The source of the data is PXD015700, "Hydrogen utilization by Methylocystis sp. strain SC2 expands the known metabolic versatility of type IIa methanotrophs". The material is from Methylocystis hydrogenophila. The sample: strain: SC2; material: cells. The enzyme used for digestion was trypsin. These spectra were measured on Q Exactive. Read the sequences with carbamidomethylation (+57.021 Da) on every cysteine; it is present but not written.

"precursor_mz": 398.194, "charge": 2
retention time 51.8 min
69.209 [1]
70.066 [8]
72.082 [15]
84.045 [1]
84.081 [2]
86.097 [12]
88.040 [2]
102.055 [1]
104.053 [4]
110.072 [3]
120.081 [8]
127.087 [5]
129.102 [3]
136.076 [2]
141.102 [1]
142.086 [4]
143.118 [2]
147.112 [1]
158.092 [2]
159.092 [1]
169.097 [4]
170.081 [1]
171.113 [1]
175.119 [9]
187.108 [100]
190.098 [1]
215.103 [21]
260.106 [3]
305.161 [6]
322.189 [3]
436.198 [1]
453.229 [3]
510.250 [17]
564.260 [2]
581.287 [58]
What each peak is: 187.11 [a_2]; 581.29 [y_5]; 215.10 [b_2]; 510.25 [y_4]; 72.08 [imm V]; 175.12 [y_1]; 120.08 [imm F]; 305.16 [y_2-NH3]; 104.05 [imm M]; 322.19 [y_2]; 453.23 [y_3]; 260.11 [internal AGM]; 158.09 [y_1-NH3]; 88.04 [a_1]; 564.26 [y_5-NH3]; 143.12 [internal VA-CO]; 436.20 [y_3-NH3]; 171.11 [internal VA]
Plausible peptides: {"DVAGMFR": 0.99}
Modified residues: none
Elemental formula: C34H54N10O10S
Theoretical neutral mass: 794.3745 Da
Bond coverage: 5 of 6
Residues the ladder does not order: D1-V2